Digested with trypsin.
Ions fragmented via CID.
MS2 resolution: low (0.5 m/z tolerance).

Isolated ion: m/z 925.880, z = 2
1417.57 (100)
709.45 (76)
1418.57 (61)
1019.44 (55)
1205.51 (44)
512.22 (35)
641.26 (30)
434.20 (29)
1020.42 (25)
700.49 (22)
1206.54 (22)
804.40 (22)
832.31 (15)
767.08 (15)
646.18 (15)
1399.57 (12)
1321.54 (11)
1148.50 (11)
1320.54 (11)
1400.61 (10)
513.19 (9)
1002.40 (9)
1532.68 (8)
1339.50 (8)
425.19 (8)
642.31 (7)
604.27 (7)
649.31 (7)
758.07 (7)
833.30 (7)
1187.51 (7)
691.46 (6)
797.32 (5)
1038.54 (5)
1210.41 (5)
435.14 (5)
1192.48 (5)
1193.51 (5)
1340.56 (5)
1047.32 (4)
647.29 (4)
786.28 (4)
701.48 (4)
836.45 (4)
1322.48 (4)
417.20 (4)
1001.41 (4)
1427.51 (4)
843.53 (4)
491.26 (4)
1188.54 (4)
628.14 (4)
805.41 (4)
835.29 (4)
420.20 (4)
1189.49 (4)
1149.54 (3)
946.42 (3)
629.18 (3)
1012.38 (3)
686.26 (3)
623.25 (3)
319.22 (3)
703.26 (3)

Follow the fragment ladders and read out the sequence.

Taking the precursor at m/z 925.880 with its charge of 2+, we get a neutral mass of 1849.745 Da.

With water plus a proton (19.018) as the starting point, the y ladder from the C-terminus reads:
y? 425.19: +406.17 = an unassigned stretch
y? 512.22: +87.03 = S
y? 641.26: +129.04 = E
y? 804.40: +163.14 = Y
y? 1019.44: +215.04 = a gap that may be K/Q + S, or N + T (this step gives no order)
y? 1148.50: +129.06 = E
y? 1205.51: +57.01 = G
y? 1320.54: +115.03 = D
y? 1417.57: +97.03 = P
y? 1532.68: +115.11 = D
MH+ minus the last y ion: 318.07 = an unassigned stretch

We read the b series from the N-terminus, starting from a proton (1.007):
b? 319.22: +318.21 = an unassigned stretch
b? 434.20: +114.98 = D
b? 646.18: +211.98 = a gap that may be D + P, or L/I + V (this step gives no order)
b? 703.26: +57.08 = G
b? 832.31: +129.05 = E
b? 946.42: +114.11 = N
b? 1047.32: +100.90 = T
b? 1210.41: +163.09 = Y
b? 1339.50: +129.09 = E

Putting the steps together: (318.21 Da)DPDGENTYES(406.17 Da). This is not a full sequence.

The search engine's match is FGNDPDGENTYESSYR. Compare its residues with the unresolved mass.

FGN accounts for the 318.21 gap (calc. 318.133).
SYR accounts for the 406.17 gap (calc. 406.196).
Its calculated mass is 1849.739 Da, and the precursor gives 1849.745.

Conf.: firm, 99%
Annotation:
ion	m/z
y3	425.19
y4	512.22
y5	641.26
y6	804.40
y8	1019.44
y9	1148.50
y10	1205.51
y11	1320.54
y12	1417.57
y12^2	709.45
y13	1532.68
y13^2	767.08
b3	319.22
b4	434.20
b6	646.18
b7	703.26
b8	832.31
b9	946.42
b10	1047.32
b11	1210.41
b12	1339.50
y5-H2O	623.25
y6-H2O	786.28
y8-H2O	1001.41
y8-NH3	1002.40
y10-H2O	1187.51
y12-H2O	1399.57
y12-H2O^2	700.49
b4-NH3	417.20
b6-H2O	628.14
b7-NH3	686.26
b11-H2O	1192.48
b12-H2O	1321.54
b4 13C	435.14
y5 13C	642.31
b6 13C	647.29
y6 13C	805.41
b8 13C	833.30
y8 13C	1020.42
y9 13C	1149.54
y10 13C	1206.54
b12 13C	1340.56
y12 13C	1418.57